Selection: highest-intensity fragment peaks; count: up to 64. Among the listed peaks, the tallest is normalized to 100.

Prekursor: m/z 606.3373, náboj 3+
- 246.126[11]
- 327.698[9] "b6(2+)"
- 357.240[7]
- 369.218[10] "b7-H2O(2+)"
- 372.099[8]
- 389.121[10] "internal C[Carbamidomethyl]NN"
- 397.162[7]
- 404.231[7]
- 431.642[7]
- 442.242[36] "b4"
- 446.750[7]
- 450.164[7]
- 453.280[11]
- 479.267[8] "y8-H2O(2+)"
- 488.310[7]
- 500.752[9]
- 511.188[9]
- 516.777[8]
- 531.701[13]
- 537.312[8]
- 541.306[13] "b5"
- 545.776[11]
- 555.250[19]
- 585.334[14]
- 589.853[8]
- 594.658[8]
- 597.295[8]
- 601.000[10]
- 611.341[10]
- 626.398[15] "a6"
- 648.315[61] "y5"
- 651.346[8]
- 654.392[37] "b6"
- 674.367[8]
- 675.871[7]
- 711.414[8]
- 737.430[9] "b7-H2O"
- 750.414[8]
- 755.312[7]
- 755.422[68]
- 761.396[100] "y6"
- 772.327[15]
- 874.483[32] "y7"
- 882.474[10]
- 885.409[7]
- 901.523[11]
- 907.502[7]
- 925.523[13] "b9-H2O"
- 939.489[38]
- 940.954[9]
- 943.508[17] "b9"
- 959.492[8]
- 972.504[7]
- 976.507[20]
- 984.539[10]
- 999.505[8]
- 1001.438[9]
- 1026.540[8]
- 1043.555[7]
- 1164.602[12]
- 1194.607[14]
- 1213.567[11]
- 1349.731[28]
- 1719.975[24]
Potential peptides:
#1 RIGDVLTSTIIC[Carbamidomethyl]NNLK, probability 90%
Modifications: carbamidomethylation on C12
Molecular formula: C77H137N23O25S
Calculated monoisotopic mass: 1815.9877 Da
Cleavages seen: 6 of 15
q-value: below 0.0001
Taxon: Flavobacterium johnsoniae
Order taken from the database: R1-D4, T7-T9, C12-K16

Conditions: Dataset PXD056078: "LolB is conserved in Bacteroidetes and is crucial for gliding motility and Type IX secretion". Species of origin: Flavobacterium johnsoniae. The protein sample was treated with trypsin for digestion. Source instrument: timsTOF Pro.